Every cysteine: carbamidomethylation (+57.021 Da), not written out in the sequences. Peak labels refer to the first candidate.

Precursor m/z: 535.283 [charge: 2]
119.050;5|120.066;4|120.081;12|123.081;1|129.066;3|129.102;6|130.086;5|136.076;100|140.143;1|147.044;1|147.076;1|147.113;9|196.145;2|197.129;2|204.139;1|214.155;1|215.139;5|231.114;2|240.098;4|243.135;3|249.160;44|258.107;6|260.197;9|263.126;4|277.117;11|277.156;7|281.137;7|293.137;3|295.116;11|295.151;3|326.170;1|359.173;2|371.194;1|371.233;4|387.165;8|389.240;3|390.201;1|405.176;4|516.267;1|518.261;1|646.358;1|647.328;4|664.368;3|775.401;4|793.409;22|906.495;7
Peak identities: 147.113 (y1 +K); 260.197 (y2 +I); 389.240 (y3 +E); 664.368 (y5 +QF); 793.409 (y6 +E); 906.495 (y7 +L); 277.156 (b2 +YL); 129.102 (y1-H2O); 130.086 (y1-NH3); 371.233 (y3-H2O); 646.358 (y5-H2O); 775.401 (y6-H2O); 249.160 (a2); 215.139 (LE-CO internal); 240.098 (EQ-H2O internal); 243.135 (LE internal); 258.107 (EQ internal); 277.117 (FE internal); 371.194 (LEQ internal); 387.165 (EQF-H2O internal); 390.201 (FEI internal); 405.176 (EQF internal); 518.261 (LEQF internal); 120.081 (imm. F); 136.076 (imm. Y)
Best match: YLEQFEIK
Chance of being right: 0.99
Modified residues: none; Chemical formula: C51H76N10O15; Share of listed intensity explained: 82%; Species: Synechococcus elongatus; Observed mass: 1068.551 Da

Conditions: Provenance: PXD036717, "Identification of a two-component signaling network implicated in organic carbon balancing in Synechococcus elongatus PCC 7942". Origin (species): Synechococcus elongatus PCC 7942 = FACHB-805. Sample conditions: strain: PCC 7942; material: cells; genotype: sucrose export strain (CscB-SPS); extract: streptavidin-enriched biotinylated proteins; comparison: ManS-APEX2 bait versus parent strain without fusion. Digestion of the proteins employed trypsin. The data come from Q Exactive. Fragment peaks have been charge-reduced to 1+ wherever their charge could be determined.